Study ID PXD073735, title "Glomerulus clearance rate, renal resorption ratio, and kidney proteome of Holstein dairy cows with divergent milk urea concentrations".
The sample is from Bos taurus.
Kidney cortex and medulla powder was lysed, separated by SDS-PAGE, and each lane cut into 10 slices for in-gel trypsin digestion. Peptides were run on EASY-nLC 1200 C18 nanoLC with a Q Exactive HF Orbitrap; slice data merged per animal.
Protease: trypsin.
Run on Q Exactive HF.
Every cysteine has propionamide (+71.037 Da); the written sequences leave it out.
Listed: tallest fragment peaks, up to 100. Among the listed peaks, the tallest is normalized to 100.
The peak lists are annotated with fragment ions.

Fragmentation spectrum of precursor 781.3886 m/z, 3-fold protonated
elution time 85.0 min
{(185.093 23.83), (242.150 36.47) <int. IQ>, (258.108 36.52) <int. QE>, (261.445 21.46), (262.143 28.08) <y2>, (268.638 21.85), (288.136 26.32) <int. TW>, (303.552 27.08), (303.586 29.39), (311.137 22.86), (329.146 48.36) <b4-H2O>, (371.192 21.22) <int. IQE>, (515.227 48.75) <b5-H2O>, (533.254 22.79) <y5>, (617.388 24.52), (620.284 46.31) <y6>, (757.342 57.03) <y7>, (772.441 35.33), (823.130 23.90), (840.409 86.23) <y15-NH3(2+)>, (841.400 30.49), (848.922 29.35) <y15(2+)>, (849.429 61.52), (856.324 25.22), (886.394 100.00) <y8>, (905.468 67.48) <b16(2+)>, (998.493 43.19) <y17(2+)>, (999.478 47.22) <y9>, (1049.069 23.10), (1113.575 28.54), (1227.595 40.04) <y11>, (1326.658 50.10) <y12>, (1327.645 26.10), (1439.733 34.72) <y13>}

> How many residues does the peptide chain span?
Length: 21 residues.

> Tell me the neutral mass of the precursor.
2341.144 Da, i.e. (m/z − 1.00728) × 3.

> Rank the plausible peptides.
SGTTWIQEIVDLIEHSGDVDK (99%)

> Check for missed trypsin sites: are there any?
Zero.

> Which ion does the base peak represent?
m/z 886.394 corresponds to y8, i.e. the last 8 residues (EHSGDVDK), charge 1+.

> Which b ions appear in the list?
b16.

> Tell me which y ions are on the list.
y2, y5, y6, y7, y8, y9, y11, y12, y13, y15 and y17.